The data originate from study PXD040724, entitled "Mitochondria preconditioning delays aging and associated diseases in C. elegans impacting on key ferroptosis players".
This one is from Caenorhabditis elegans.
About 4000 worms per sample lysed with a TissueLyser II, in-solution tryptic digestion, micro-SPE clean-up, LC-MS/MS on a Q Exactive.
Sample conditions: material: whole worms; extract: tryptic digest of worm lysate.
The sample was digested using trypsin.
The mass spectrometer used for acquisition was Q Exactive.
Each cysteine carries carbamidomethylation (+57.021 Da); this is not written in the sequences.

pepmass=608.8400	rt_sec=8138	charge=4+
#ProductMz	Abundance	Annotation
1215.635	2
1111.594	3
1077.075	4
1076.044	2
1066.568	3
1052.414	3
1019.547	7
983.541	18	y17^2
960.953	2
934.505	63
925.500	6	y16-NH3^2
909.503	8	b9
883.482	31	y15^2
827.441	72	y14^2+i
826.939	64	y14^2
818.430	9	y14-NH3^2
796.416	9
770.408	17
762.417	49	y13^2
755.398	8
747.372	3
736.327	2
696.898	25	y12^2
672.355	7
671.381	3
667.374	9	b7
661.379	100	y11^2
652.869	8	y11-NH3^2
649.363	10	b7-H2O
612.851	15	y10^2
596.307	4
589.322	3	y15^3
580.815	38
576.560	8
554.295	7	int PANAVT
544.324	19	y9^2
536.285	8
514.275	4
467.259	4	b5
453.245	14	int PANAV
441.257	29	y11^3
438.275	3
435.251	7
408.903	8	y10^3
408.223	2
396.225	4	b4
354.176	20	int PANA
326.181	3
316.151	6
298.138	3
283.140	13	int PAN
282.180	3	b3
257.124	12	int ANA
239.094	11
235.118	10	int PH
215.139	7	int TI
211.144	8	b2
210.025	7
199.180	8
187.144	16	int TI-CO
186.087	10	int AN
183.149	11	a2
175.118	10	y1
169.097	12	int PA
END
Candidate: IPANAVTIEMAPHSLMQAILRR
Assignment confidence: almost certain, 99%
Mods: none | Calculated mass: 2431.3192 Da | Backbone bonds with an ion: 12 of 21 | Protein match: Fatty acid synthase (fasn-1, P91871) | Neutral mass: 2431.331 Da | Residues the ladder does not order: I1-P2, V6-T7, S14-R21